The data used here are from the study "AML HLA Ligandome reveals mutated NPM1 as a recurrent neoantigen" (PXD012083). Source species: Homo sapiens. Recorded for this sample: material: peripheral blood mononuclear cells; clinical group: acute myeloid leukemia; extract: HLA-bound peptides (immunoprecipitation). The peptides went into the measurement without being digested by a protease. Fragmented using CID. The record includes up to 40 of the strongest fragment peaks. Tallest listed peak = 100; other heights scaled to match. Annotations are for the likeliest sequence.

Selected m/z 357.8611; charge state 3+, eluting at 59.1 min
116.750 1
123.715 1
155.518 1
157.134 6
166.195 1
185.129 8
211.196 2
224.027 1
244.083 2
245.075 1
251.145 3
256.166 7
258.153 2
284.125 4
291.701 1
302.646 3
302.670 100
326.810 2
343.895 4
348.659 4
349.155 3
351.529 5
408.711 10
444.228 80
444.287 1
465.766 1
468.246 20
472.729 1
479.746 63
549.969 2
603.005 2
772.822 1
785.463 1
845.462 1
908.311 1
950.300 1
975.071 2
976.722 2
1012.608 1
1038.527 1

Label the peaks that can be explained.
302.67 y4^2+, 408.71 y6^2+ +PD, 444.23 y7^2+ +A, 479.75 y8^2+ +A, 185.13 b2 +IA, 256.17 b3 +A, 468.25 b5 +PD, 157.13 a2, 284.13 int. APD

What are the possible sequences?
IAAPDSRRW
Estimated confidence: confident, 99%